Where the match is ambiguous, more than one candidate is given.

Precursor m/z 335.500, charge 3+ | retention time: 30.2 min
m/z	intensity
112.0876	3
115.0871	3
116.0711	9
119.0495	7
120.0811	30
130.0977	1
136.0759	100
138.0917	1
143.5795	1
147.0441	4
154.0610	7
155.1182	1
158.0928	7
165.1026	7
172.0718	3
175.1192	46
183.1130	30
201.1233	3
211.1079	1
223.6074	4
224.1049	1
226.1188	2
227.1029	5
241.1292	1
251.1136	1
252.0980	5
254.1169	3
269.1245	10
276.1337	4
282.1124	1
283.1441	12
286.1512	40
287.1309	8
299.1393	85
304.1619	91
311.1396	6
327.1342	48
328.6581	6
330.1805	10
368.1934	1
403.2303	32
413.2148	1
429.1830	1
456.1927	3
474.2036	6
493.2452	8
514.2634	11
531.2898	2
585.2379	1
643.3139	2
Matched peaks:
| m/z | ion |
|---|---|
| 175.1192 | y1 |
| 304.1619 | y2 |
| 403.2303 | y3 |
| 531.2898 | y4 |
| 327.1342 | b2 |
| 474.2036 | b3 |
| 158.0928 | y1-NH3 |
| 286.1512 | y2-H2O |
| 143.5795 | y2-H2O++ |
| 514.2634 | y4-NH3 |
| 456.1927 | b3-H2O |
| 585.2379 | b4-NH3 |
| 299.1393 | a2 |
| 276.1337 | internal-FQ |
| 283.1441 | internal-YF-CO |
| 311.1396 | internal-YF |
| 112.0876 | immonium R-NH3 |
| 120.0811 | immonium F |
| 136.0759 | immonium Y |
Suggested sequence: YYFQVER (near certain, 98%)
Modified residues: none
Chemical formula: C48H65N11O13
Calculated mass: 1003.4763 Da
Backbone bonds with an ion: 5 of 6
Precursor neutral mass: 1003.478 Da
Stretches of unproven order: none

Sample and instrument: The material is from Homo sapiens. Digestion: trypsin. Peptides were fragmented with HCD.